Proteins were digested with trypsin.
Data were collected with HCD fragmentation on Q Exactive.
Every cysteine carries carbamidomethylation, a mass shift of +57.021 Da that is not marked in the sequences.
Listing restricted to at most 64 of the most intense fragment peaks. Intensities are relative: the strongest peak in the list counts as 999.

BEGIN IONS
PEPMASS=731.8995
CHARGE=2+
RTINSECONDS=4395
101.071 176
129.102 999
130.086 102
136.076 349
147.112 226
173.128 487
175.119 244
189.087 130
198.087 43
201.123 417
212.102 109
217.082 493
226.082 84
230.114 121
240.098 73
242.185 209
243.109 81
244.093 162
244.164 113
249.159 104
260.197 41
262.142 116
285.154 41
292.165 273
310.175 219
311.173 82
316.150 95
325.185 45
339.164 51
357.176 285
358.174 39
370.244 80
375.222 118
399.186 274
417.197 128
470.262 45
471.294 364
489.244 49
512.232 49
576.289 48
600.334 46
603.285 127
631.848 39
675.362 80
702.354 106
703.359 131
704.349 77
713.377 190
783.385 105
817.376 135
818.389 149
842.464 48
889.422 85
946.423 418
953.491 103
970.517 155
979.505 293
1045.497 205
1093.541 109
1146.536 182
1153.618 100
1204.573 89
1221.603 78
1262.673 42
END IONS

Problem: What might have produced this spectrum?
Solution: IKQNPVGTISDYK
Match confidence: 99%

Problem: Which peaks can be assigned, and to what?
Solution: 147.112: y1, 310.175: y2, 512.232: y4, 783.385: y7, 979.505: y9, 1093.541: y10, 1221.603: y11, 242.185: b2, 370.244: b3, 1153.618: b11, 129.102: y1-H2O, 130.086: y1-NH3, 292.165: y2-H2O, 1204.573: y11-NH3, 316.150: internal ISD, 417.197: internal TISD, 101.071: Q immonium, 136.076: Y immonium

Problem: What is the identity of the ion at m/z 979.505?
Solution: You are looking at y9 at m/z 979.505, which corresponds to the last 9 residues (PVGTISDYK), charge 1+.

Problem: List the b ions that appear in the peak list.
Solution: b2, b3 and b11.

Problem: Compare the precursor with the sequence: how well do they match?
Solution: m/z (calc) = 731.8986; error = +1.2 ppm.